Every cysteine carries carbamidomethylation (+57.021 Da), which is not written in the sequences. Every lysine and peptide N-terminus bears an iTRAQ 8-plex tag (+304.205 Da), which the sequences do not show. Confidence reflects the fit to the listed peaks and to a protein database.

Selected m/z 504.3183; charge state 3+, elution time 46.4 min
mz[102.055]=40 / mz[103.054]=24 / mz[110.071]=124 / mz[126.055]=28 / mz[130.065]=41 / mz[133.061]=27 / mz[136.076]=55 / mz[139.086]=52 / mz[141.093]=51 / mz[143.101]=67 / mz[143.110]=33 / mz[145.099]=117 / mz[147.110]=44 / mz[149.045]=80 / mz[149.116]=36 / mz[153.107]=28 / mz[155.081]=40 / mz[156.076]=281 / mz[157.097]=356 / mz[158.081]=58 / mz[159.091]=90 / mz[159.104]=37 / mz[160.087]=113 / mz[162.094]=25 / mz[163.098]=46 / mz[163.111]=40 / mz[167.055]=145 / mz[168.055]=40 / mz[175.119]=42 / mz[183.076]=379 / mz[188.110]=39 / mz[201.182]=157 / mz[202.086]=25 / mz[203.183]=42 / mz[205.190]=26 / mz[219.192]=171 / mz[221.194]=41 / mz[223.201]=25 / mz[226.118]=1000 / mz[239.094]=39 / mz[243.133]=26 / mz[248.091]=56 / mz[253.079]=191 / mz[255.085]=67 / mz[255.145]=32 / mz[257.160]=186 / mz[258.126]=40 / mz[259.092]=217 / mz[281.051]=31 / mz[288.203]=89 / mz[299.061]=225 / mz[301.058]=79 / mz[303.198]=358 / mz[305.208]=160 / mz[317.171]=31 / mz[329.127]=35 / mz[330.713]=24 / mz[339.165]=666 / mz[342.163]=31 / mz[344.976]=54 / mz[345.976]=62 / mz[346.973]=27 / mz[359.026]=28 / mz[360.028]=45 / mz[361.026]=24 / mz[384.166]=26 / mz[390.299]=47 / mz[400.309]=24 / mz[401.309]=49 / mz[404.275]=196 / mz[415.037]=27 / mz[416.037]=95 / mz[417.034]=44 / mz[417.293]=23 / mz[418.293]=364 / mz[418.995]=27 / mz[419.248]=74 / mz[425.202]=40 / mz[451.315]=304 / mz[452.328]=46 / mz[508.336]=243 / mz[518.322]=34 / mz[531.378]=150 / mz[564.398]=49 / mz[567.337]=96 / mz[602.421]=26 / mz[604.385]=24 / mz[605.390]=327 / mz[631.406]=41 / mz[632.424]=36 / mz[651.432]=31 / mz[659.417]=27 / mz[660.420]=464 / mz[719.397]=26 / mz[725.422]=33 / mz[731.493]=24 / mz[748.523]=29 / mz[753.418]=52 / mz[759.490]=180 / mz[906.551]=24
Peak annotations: y1 +K = 451.315; y2 +G = 508.336; y3 +P = 605.390; y3 2+ = 303.198; b1 +I = 418.293; b2 +I = 531.378; b3 +E = 660.420; b4 +V = 759.490; b5 +F = 906.551; a1 = 390.299; a3 = 632.424; a4 = 731.493; E immonium = 102.055; tag ion = 305.208
Possible peptides:
1) IIEVFPGK [0.99]
Formula: C58[13C]14H119N15[15N]2O17
Calculated monoisotopic mass: 1509.9380 Da
Explained intensity: 27%
Observed mass: 1509.933 Da

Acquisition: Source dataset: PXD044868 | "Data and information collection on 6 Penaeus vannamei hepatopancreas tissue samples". Species sampled: Penaeus vannamei. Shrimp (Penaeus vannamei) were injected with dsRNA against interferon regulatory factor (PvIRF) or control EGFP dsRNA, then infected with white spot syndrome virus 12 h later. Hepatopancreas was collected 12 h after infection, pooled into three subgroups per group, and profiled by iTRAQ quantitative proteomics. Conditions of this sample: material: hepatopancreas; treatment: white spot syndrome virus infection; time: 12 h post infection. Digestion was done with trypsin. The spectra were recorded on Q Exactive HF.